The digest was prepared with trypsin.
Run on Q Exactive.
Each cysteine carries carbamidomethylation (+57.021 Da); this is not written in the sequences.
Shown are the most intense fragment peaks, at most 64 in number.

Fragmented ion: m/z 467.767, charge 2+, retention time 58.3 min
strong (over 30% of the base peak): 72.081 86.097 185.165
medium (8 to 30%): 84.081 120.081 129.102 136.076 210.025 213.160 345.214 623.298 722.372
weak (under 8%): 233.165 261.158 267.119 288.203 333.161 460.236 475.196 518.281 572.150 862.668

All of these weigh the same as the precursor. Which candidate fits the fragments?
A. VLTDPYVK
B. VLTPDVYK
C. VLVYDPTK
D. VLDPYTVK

Answer: C (VLVYDPTK).

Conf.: high, 99%
Fragment assignments: 345.21 y_3, 460.24 y_4, 623.30 y_5, 722.37 y_6, 213.16 b_2, 129.10 y_1-H2O, 185.17 a_2, 72.08 immonium V, 84.08 immonium K-NH3, 86.10 immonium L/I, 136.08 immonium Y